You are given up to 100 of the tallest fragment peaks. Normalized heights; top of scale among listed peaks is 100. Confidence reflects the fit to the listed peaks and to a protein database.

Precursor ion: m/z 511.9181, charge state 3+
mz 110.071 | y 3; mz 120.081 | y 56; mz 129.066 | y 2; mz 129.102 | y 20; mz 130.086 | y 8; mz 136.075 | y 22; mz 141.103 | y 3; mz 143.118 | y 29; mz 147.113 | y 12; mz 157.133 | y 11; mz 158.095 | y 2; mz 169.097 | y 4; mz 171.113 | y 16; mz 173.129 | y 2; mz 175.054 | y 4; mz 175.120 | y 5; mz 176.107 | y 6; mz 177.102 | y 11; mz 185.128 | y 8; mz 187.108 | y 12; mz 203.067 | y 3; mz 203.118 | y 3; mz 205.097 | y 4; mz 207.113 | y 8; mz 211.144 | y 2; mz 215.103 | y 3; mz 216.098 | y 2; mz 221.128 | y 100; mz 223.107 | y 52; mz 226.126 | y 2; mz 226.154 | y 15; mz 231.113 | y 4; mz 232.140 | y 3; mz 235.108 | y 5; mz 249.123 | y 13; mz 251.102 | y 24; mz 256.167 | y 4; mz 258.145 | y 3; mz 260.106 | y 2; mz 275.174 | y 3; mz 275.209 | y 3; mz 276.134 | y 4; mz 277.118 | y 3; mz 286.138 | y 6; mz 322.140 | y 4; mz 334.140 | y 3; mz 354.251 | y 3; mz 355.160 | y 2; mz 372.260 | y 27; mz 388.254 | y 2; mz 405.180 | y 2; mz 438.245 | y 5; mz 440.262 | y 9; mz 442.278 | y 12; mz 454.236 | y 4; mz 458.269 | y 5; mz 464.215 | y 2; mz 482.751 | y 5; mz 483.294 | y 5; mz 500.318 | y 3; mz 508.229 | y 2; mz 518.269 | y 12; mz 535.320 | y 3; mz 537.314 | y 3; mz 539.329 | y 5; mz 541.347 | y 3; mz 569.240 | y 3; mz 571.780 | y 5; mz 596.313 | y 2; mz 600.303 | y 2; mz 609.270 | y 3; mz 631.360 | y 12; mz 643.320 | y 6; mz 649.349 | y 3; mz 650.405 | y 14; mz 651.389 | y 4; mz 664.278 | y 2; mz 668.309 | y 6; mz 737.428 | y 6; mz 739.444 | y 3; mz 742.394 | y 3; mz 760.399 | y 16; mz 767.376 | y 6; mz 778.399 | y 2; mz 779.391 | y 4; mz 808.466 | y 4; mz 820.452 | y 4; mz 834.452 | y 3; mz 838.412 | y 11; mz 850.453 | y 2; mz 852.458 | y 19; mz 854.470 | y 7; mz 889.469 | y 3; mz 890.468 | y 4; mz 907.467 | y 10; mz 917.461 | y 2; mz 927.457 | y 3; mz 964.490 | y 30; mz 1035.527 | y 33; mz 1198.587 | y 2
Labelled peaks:
120.08 F immonium
129.07 int(AG)
129.10 y_1-H2O
130.09 y_1-NH3
136.08 Y immonium
147.11 y_1
177.10 int(GF-CO)
205.10 int(GF)
207.11 int(FS-CO)
221.13 a_2
223.11 int(SY-CO)
226.15 int(PK)
231.11 b_2-H2O
235.11 int(FS)
249.12 b_2
251.10 int(SY)
260.11 int(MQ)
275.21 y_2
276.13 int(AGF)
277.12 int(FE)
322.14 int(SYA)
334.14 int(GFE)
354.25 y_3-H2O
372.26 y_3
454.24 y_7(2+)
482.75 y_8(2+)
483.29 y_4-NH3
500.32 y_4
518.27 y_9(2+)
609.27 b_6-H2O
631.36 y_5
643.32 y_11(2+)
742.39 y_6-H2O
760.40 y_6
767.38 p(2+)
889.47 y_7-H2O
907.47 y_7
964.49 y_8
1035.53 y_9
1198.59 y_10
Ranked matches:
1) TFSYAGFEMQPKK	confident
Calculated mass: 1532.7334 Da
Bond coverage: 11 of 12
Stretches of unproven order: T1-F2

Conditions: Organisms in this study: Homo sapiens and Mus musculus. Sample details: strain: C57BL/6; material: cerebellum; genotype: wild type; extract: whole tissue lysate (8 M urea); method: Orbitrap Exploris 480. The sample was digested using trypsin. Fragmented by HCD.